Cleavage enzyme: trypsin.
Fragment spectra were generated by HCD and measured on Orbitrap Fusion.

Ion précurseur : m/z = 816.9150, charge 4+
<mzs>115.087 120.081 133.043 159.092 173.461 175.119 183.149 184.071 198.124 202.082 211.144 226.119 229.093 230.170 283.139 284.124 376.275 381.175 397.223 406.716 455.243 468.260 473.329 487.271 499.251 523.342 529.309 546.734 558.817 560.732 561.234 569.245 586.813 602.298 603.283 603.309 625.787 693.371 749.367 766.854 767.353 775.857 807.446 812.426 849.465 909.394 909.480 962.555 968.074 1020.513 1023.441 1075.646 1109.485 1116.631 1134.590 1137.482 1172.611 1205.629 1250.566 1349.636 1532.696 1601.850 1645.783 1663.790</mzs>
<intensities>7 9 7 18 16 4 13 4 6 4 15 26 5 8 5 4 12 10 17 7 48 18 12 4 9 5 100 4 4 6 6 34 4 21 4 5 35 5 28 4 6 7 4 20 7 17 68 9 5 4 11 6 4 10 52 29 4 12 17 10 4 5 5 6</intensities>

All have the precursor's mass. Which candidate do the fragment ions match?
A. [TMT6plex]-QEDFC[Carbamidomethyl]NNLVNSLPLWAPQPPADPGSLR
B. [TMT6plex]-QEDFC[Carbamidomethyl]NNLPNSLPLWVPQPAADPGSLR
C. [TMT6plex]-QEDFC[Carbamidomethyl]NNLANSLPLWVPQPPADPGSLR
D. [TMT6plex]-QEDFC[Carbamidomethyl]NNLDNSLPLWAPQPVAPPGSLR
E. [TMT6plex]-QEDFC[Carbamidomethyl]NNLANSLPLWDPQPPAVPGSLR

The answer is A, [TMT6plex]-QEDFC[Carbamidomethyl]NNLVNSLPLWAPQPPADPGSLR.

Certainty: secure
Fragment ions: 175.119 -> y1, 529.309 -> y5, 812.426 -> y8, 406.716 -> y8²⁺, 909.480 -> y9, 455.243 -> y9²⁺, 1134.590 -> y11, 1205.629 -> y12, 1601.850 -> y15, 487.271 -> b2, 602.298 -> b3, 749.367 -> b4, 909.394 -> b5, 1023.441 -> b6, 1137.482 -> b7, 1250.566 -> b8, 1349.636 -> b9, 1663.790 -> b12, 1020.513 -> y10-NH3, 1532.696 -> b11-H2O, 1645.783 -> b12-H2O, 1109.485 -> a7, 183.149 -> int LP-CO, 184.071 -> int NS-H2O, 198.124 -> int PQ-CO, 202.082 -> int NS, 211.144 -> int LP, 226.119 -> int PQ, 229.093 -> int NN, 284.124 -> int PAD, 381.175 -> int PPAD, 397.223 -> int PLW, 468.260 -> int PLWA, 693.371 -> int PLWAPQ, 120.081 -> immonium F, 133.043 -> immonium C(cam), 159.092 -> immonium W, 230.170 -> cleaved tag